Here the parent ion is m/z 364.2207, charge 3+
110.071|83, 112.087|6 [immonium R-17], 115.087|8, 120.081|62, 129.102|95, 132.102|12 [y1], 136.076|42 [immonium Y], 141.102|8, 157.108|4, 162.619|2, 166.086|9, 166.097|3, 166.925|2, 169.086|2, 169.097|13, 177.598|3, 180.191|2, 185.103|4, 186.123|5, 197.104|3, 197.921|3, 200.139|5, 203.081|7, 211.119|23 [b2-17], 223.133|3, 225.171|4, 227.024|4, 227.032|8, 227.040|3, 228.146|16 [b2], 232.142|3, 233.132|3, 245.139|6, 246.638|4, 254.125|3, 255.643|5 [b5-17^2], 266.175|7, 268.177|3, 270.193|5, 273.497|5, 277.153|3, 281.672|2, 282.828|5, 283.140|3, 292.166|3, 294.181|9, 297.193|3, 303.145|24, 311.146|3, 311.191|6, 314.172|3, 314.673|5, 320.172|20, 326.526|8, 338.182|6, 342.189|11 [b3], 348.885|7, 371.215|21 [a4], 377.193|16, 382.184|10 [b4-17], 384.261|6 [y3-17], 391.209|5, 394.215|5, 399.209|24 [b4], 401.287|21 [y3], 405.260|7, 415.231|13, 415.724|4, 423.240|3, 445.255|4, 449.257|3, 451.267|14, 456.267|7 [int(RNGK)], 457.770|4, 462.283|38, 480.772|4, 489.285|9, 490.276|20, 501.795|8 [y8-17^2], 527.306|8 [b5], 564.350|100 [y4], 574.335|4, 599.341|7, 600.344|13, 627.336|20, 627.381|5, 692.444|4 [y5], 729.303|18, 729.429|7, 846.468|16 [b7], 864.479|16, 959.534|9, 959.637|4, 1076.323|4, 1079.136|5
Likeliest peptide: ARNGKYRLL
Confidence in the match: secure, 99%
Formula: C48H83N17O12 | Backbone bonds with an ion: 7 of 8 | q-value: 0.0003

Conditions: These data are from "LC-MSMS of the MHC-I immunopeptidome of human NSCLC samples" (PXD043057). The sample comes from Homo sapiens. Sample conditions: material: lung tumor tissue; clinical group: non-small cell lung carcinoma; extract: MHC class I immunoprecipitation (W6/32), eluted peptides. Protease: none. Measured on orbitrap.